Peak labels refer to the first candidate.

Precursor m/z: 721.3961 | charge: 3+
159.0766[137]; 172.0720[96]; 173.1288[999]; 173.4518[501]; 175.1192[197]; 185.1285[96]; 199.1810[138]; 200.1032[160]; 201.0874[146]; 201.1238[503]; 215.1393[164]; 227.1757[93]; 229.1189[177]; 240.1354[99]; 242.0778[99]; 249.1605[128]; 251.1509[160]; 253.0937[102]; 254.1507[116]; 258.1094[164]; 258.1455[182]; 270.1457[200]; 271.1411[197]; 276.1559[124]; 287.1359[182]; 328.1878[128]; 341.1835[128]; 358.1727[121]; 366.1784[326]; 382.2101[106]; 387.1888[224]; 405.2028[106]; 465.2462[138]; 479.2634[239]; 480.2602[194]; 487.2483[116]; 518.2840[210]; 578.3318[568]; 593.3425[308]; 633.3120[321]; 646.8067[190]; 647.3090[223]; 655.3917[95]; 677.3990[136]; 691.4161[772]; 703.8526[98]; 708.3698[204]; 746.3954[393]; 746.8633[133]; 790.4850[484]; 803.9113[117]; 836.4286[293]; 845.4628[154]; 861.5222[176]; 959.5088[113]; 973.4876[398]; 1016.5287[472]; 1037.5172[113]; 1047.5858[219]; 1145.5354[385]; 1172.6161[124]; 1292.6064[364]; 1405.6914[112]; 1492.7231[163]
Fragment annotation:
276.1559	y2+
405.2028	y3+
518.2840	y4+
633.3120	y5+
746.3954	y6+
845.4628	y7+
959.5088	y8+
480.2602	y8++
1016.5287	y9+
1172.6161	y11+
251.1509	b2+
366.1784	b3+
479.2634	b4+
240.1354	b4++
578.3318	b5+
691.4161	b6+
790.4850	b7+
861.5222	b8+
1047.5858	b10+
258.1455	y2-H2O+
387.1888	y3-H2O+
593.3425	b12-H2O++
172.0720	int(GN)
201.0874	int(AE)
201.1238	int(DI-CO)
229.1189	int(DI)
253.0937	int(HD)
258.1094	int(AEG)
271.1411	int(VGN)
328.1878	int(DIV)
465.2462	int(HDIV)
Sequence: LHDIVLVAEGVGNVLDIEEK
Confidence in the match: high
Competing matches: nothing close
Elemental formula: C96H160N24O32
Theoretical neutral mass: 2161.1630 Da
Error: +1.6 ppm
Bonds covered: 17 of 19
Observed mass: 2161.166 Da
Order not fixed by the main ion series: L1-H2, E19-K20

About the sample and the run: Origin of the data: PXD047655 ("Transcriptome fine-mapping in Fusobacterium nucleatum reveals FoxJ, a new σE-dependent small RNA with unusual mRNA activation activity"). The sample material stems from Fusobacterium nucleatum subsp. nucleatum ATCC 23726. Experimental condition: strain: ATCC 23726; material: cells; genome: NZ_CP028109.1. Protease used: trypsin. Measured on Orbitrap Fusion (HCD).